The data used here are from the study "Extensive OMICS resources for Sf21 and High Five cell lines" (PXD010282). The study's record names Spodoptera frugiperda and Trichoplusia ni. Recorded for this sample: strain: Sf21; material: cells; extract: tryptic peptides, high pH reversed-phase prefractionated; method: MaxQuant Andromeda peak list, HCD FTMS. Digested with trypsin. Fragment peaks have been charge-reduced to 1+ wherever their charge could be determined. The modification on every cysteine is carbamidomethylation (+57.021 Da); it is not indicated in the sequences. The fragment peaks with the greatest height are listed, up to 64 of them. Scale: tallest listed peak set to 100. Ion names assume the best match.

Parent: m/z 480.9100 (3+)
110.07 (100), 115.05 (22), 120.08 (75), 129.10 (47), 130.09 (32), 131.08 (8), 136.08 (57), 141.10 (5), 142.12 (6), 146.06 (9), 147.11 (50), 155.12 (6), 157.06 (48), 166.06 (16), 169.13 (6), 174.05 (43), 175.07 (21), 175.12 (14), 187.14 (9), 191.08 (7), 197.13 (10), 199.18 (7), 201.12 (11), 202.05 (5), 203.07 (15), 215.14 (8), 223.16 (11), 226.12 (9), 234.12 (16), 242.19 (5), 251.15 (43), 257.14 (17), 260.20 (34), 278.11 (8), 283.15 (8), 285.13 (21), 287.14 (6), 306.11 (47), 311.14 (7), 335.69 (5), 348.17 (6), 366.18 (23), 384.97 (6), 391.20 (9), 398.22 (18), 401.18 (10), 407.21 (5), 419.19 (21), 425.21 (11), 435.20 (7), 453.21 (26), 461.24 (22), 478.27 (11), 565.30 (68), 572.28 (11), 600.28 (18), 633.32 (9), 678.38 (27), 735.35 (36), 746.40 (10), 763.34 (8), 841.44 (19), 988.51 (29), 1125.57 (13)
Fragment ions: 110.07 is imm H; 120.08 is imm F; 565.30 is y4; 136.08 is imm Y; 147.11 is y1; 129.10 is y1-H2O; 306.11 is int(SW(+31.99)); 251.15 is int(LH); 735.35 is a6; 260.20 is y2; 130.09 is y1-NH3; 988.51 is y7; 678.38 is y5; 453.21 is b4; 366.18 is int(DLH); 461.24 is y3-NH3; 175.07 is a2; 419.19 is int(LSW(+31.99)); 285.13 is int(HF); 841.44 is y6; 600.28 is b5; 398.22 is int(LHF); 257.14 is int(HF-CO); 203.07 is b2; 1125.57 is y8; 223.16 is int(LH-CO); 201.12 is int(LS); 478.27 is y3; 425.21 is a4; 572.28 is a5; 401.18 is int(LSW(+31.99)-H2O); 278.11 is int(SW(+31.99)-CO); 283.15 is int(FY-CO); 763.34 is b6; 311.14 is int(FY); 435.20 is b4-H2O; 242.19 is y2-H2O
Top candidate: SDLHFYLSW(+31.99)LK
Estimated confidence: 90%
Not ruled out: -
PTMs: dioxidation on W9
Elemental formula: C69H97N15O19
Share of listed intensity explained: 76%
Backbone bonds with an ion: 9 of 10